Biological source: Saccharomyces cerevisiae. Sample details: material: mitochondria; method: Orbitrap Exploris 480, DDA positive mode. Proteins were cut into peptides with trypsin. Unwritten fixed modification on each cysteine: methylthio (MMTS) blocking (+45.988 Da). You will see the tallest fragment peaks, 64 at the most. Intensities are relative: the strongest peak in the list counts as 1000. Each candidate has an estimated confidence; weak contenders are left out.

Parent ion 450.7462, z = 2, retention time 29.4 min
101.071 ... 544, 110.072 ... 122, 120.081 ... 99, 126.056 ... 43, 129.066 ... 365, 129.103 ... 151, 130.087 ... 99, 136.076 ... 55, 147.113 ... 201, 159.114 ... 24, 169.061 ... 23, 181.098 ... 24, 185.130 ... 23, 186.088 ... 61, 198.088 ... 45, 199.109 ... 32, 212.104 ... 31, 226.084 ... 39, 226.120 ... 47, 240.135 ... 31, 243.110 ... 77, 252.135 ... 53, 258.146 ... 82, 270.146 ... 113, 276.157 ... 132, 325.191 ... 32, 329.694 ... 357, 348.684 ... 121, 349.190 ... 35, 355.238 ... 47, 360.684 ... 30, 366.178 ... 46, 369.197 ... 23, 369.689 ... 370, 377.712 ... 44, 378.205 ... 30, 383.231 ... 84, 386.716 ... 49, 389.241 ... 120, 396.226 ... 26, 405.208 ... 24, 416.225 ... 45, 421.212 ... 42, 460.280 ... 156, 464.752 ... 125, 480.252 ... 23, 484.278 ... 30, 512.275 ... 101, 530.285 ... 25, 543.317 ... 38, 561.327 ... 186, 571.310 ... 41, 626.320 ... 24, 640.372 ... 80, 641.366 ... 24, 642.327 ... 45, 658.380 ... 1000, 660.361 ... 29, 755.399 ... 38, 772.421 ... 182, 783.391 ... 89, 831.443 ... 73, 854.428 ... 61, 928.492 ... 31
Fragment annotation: 147.113 [y(1)], 276.157 [y(2)], 389.241 [y(3)], 460.280 [y(4)], 561.327 [y(5)], 658.380 [y(6)], 329.694 [y(6)++], 772.421 [y(7)], 386.716 [y(7)++], 129.066 [b(2)], 243.110 [b(3)], 129.103 [y(1)-H2O], 130.087 [y(1)-NH3], 258.146 [y(2)-H2O], 543.317 [y(5)-H2O], 640.372 [y(6)-H2O], 755.399 [y(7)-NH3], 377.712 [y(7)-H2O++], 378.205 [y(7)-NH3++], 226.084 [b(3)-NH3], 101.071 [a(2)], 181.098 [internal PT-H2O], 185.130 [internal AL], 186.088 [internal AN], 199.109 [internal PT], 212.104 [internal NP], 252.135 [internal PTA-H2O], 270.146 [internal PTA], 383.231 [internal PTAL], 512.275 [internal PTALE]
What it could be:
1) GANPTALEK, probable
Monoisotopic mass: 899.4712 Da
Error: +7.3 ppm
Bond coverage: 7 of 8
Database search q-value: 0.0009
Protein's organism: Saccharomyces cerevisiae